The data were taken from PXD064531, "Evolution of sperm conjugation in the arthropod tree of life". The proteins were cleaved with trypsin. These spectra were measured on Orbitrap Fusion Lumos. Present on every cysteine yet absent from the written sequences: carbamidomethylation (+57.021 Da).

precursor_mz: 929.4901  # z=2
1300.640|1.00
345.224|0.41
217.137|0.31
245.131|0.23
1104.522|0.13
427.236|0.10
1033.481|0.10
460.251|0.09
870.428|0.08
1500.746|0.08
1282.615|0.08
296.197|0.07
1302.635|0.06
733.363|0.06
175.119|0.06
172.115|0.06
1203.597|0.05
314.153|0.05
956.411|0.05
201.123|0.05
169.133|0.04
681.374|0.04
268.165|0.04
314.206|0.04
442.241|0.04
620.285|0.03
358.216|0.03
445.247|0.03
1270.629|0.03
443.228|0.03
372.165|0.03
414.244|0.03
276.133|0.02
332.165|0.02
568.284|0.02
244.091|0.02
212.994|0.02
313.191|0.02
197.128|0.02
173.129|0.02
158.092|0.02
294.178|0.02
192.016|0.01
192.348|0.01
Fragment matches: 175.12 (y(1)) | 345.22 (y(3)) | 460.25 (y(4)) | 620.29 (y(5)) | 733.36 (y(6)) | 870.43 (y(7)) | 1033.48 (y(8)) | 1104.52 (y(9)) | 1203.60 (y(10)) | 1300.64 (y(11)) | 1500.75 (y(13)) | 245.13 (b(2)) | 358.22 (b(3)) | 445.25 (b(4)) | 158.09 (y(1)-NH3) | 442.24 (y(4)-H2O) | 443.23 (y(4)-NH3) | 427.24 (b(4)-H2O) | 217.14 (a(2)) | 169.13 (PV-CO internal) | 173.13 (LS-CO internal) | 197.13 (PV internal) | 201.12 (LS internal) | 268.17 (PVA internal) | 296.20 (ILS-H2O internal) | 314.21 (ILS internal) | 372.17 (AYH internal) | 568.28 (PVAYH internal) | 681.37 (PVAYHL internal)
Sequence: MILSLPVAYHLCN[Deamidated]GIR
How sure: 99%
Competing matches: none close
Modifications: deamidation on N13; Chemical formula: C83H136N22O22S2; Calculated monoisotopic mass: 1856.9641 Da; Error: +0.8 ppm; Intensity explained: 87%; Observed mass: 1856.966 Da; Order not shown by the fragments: M1-I2, G14-I15